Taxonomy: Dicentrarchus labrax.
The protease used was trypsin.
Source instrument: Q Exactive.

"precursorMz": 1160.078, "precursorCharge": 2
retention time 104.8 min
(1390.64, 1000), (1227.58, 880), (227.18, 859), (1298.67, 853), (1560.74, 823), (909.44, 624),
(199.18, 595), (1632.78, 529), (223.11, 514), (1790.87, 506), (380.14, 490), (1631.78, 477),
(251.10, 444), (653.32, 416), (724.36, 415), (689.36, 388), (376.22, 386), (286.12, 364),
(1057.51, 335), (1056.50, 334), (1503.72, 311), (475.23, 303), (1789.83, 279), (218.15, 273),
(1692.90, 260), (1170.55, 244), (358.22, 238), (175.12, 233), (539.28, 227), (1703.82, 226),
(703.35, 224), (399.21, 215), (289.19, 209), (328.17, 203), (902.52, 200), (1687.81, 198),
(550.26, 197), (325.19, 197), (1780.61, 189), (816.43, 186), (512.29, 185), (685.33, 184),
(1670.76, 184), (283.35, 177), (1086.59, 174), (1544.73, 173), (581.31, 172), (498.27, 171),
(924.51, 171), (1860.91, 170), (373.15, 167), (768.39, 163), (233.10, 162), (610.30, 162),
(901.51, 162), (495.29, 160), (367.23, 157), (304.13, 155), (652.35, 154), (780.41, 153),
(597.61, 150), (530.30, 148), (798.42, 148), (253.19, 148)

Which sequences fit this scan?
IIMTASAAGIYGNFGQANYSAAK
How sure: 0.99

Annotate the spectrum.
y_13+ 1390.64, y_12+ 1227.58, b_2+ 227.18, y_15+ 1560.74, y_9+ 909.44, a_2+ 199.18, y_16+ M+1 1632.78, internal-YS-CO 223.11, y_16+ 1631.78, internal-YS 251.10, y_6+ 653.32, y_7+ 724.36, y_4+ 376.22, internal-MTA-H2O 286.12, y_10+ M+1 1057.51, y_10+ 1056.50, y_14+ 1503.72, y_2+ 218.15, y_11+ 1170.55, b_3+ 358.22, y_5+ 539.28, y_3+ 289.19, b_9+ 816.43, b_5-H2O+ 512.29, internal-MT 233.10, internal-MTA 304.13, b_5+ 530.30, b_9-H2O+ 798.42

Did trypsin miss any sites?
No missed cleavages.

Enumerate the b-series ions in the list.
b2, b3, b5 and b9.

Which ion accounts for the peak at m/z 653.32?
The ion y_6+ gives the peak at m/z 653.32; it corresponds to the last 6 residues (NYSAAK), charge 1+.

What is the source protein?
Peroxisomal multifunctional enzyme type 2 (hsd17b4, A0A8C4I4R0), residues 144 to 166.